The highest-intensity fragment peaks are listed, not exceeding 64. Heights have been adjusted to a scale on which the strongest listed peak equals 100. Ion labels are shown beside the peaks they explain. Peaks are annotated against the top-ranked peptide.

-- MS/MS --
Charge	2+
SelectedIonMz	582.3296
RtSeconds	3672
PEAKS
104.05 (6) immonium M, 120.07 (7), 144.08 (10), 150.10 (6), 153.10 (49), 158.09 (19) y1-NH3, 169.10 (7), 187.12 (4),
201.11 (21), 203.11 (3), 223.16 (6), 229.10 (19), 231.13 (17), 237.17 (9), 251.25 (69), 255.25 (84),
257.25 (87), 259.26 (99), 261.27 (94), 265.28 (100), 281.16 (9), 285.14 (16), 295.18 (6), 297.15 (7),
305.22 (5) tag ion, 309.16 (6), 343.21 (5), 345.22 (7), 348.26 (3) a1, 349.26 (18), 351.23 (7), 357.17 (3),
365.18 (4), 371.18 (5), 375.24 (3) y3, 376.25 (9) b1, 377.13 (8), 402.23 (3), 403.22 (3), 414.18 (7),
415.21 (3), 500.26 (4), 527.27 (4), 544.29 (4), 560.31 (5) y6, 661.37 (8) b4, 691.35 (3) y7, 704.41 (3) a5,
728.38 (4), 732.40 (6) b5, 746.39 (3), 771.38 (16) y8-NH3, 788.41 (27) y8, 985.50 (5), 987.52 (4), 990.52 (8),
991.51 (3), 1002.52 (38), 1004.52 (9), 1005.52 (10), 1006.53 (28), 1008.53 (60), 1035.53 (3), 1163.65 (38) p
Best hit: (+304.21)-APMGAGISR
Conf.: 90%
Runners-up: none in contention
Monoisotopic mass: 1162.6453 Da | Precursor mass error: -0.6 ppm | Intensity explained: 13% | Bond coverage: 6 of 8 | Protein: Phosphoglucomutase-2 (Pgm2, G3IFE7) | Protein positions: 72-80 | Stretches of unproven order: I7-R9

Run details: Biological source: Cricetulus griseus. Recorded for this sample: run type: fraction series; strain: CHO-K1 GS; material: cells; extract: tryptic peptides, high pH reversed-phase fraction; fraction: fraction 3. Protease for the digest: trypsin. Run on timsTOF Pro.